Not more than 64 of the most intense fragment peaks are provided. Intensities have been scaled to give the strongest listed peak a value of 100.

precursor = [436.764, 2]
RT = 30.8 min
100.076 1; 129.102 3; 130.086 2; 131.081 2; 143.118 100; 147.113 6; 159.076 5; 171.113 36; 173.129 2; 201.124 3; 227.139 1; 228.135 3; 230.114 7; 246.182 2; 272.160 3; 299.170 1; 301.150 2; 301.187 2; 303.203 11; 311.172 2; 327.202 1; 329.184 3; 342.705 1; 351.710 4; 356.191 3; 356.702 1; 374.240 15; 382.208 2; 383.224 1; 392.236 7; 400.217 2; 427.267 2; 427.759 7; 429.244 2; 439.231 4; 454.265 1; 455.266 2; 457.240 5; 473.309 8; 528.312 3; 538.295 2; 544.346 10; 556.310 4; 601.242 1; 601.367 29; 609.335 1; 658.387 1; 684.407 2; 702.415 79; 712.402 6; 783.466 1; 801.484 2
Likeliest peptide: AVTGAVAGVK
Reliability: secure
Calculated monoisotopic mass: 871.5127 Da
Intensity explained: 90%
Bonds covered: 9 of 9
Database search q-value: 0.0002
Order not shown by the fragments: none
Labelled peaks:
mz,ion
147.113,y1
246.182,y2
303.203,y3
374.240,y4
473.309,y5
544.346,y6
601.367,y7
301.187,y7^2+
702.415,y8
351.710,y8^2+
801.484,y9
171.113,b2
272.160,b3
329.184,b4
400.217,b5
129.102,y1-H2O
130.086,y1-NH3
684.407,y8-H2O
342.705,y8-H2O^2+
783.466,y9-H2O
392.236,y9-H2O^2+
311.172,b4-H2O
382.208,b5-H2O
609.335,b8-H2O
143.118,a2
427.759,precursor-H2O^2+
131.081,int TG-CO
159.076,int TG
173.129,int VT-CO
201.124,int VT
228.135,int GAV
230.114,int TGA
299.170,int GAVA
327.202,int VAGV

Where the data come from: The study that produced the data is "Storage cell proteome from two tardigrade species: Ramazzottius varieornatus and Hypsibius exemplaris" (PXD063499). The study's record names Ramazzottius varieornatus and Hypsibius exemplaris. The sample: material: storage cells; treatment: starved 48 h. Proteins were subjected to digestion with trypsin. Recorded with HCD fragmentation (instrument: Orbitrap Exploris 480).